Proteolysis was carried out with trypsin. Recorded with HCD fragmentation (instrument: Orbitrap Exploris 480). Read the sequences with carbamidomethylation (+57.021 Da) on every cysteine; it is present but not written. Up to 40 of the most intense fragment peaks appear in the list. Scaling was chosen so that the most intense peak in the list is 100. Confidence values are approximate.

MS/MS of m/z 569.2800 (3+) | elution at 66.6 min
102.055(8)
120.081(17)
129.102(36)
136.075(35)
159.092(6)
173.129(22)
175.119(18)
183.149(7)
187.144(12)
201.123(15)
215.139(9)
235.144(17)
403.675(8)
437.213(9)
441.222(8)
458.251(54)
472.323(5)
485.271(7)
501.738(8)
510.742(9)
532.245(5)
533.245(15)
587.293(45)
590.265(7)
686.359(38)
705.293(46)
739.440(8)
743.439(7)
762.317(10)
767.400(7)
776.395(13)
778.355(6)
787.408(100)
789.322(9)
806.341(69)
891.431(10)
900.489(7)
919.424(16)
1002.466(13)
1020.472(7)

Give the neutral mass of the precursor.
1704.818 Da, the result of (m/z minus 1.00728) times 3.

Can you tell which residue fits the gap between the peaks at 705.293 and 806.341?
The residue matching the gap of 101.048 is threonine (T), residue mass 101.048.

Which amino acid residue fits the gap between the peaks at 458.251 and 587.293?
Subtraction gives 129.042, which matches the residue mass of glutamate (E) (129.043).

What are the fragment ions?
- E immonium, 102.06
- F immonium, 120.08
- W immonium, 159.09
- int. TV-CO, 173.13
- y1, 175.12
- int. TI-CO, 187.14
- int. TV, 201.12
- int. TI, 215.14
- b7++, 403.68
- y3-NH3, 441.22
- y3, 458.25
- b9-H2O++, 501.74
- b9++, 510.74
- b4, 533.25
- y4, 587.29
- b5, 590.27
- y5, 686.36
- b6, 705.29
- y6, 787.41
- b7-NH3, 789.32
- b7, 806.34
- a8, 891.43
- y7, 900.49
- b8, 919.42
- b9-H2O, 1002.47
- b9, 1020.47

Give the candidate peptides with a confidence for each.
RFNDGDTITVEPWR [firm, 99%]

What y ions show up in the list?
y1, y3, y4, y5, y6 and y7.

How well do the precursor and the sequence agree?
The computed m/z is 569.2813; the error is therefore -2.2 ppm.